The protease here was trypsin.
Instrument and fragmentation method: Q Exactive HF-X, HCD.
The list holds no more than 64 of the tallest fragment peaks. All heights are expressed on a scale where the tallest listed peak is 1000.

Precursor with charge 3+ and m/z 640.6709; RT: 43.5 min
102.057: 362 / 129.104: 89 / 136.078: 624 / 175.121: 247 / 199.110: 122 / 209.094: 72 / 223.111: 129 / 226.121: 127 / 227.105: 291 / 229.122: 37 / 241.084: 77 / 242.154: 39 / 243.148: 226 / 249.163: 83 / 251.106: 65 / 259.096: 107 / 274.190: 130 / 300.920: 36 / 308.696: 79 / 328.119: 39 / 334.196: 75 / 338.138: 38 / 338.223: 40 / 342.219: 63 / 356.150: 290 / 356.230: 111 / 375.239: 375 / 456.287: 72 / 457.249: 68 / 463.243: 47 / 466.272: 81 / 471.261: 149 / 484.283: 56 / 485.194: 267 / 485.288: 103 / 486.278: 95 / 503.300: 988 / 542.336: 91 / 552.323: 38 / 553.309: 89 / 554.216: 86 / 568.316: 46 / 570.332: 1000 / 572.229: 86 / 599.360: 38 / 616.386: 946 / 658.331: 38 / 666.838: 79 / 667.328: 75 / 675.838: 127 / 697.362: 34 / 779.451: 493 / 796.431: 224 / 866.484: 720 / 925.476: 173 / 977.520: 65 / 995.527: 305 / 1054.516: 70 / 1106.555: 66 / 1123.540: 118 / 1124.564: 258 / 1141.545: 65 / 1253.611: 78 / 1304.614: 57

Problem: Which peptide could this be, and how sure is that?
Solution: NKIDVPEEESYIQTVR (0.99)

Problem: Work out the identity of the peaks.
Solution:
102.057	E immonium
136.078	Y immonium
175.121	y1+
199.110	internal PE-CO
209.094	internal PE-H2O
223.111	internal SY-CO
226.121	b2-NH3+
227.105	internal PE
229.122	internal ID
241.084	internal EE-H2O
242.154	internal IQ
243.148	b2+
251.106	internal SY
259.096	internal EE
274.190	y2+
308.696	y5++
334.196	b6++
338.138	internal PEE-H2O
338.223	b3-H2O+
356.150	internal PEE
356.230	b3+
375.239	y3+
456.287	internal KIDV
463.243	b8++
471.261	b4+
485.194	internal PEEE
485.288	y4-H2O+
486.278	y4-NH3+
503.300	y4+
542.336	a5+
552.323	b5-H2O+
553.309	b5-NH3+
570.332	b5+
572.229	internal PEEES
599.360	y5-NH3+
616.386	y5+
666.838	y11-H2O++
667.328	y11-NH3++
675.838	y11++
779.451	y6+
796.431	b7+
866.484	y7+
925.476	b8+
977.520	y8-H2O+
995.527	y8+
1054.516	b9+
1106.555	y9-H2O+
1123.540	b10-H2O+
1124.564	y9+
1141.545	b10+
1253.611	y10+
1304.614	b11+

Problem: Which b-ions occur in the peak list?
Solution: b2, b3, b4, b5, b6, b7, b8, b9, b10 and b11.